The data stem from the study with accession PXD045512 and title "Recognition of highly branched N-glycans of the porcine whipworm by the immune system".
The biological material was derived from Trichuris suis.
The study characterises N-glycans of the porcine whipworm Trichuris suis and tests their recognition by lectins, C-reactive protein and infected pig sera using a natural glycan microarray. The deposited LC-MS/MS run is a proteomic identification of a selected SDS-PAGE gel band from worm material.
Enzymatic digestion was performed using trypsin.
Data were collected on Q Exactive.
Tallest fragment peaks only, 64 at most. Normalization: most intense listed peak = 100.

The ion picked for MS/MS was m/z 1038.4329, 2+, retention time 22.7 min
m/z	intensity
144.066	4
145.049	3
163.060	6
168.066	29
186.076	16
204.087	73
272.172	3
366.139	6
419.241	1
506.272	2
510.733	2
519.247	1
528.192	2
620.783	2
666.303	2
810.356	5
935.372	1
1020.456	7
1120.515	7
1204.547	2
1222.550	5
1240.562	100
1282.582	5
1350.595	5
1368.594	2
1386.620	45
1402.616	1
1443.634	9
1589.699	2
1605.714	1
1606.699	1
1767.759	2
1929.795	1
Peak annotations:
y2 272.172
y3 419.241
y4 506.272
y5 666.303
y7 810.356
oxonium HexNAc fragment 144.066
oxonium HexNAc-2H2O 168.066
oxonium HexNAc-H2O 186.076
oxonium HexNAc 204.087
oxonium HexHexNAc 366.139
Y0(2+) 519.247
oxonium Hex2HexNAc 528.192
Y1(2+) 620.783
Y1 1240.562
Y1+Fuc 1386.620
Y2 1443.634
Y2+Fuc 1589.699
Y4 1767.759
Y5 1929.795
Peptide call: IN[Glycan:HexNAc2Hex3Fuc1]GSC[Carbamidomethyl]SFPR
ID confidence: very likely, 90%
Close rivals: n/a
Modifications: an N-glycan of composition HexNAc2Hex3Fuc1 on N2 and carbamidomethylation on C5
Calculated mass: 2074.8511 Da
Intensity explained: 86%
Cleavages seen: 5 of 8
Measured neutral mass: 2074.851 Da
Stretches of unproven order: I1-N2, G3-S4, P8-R9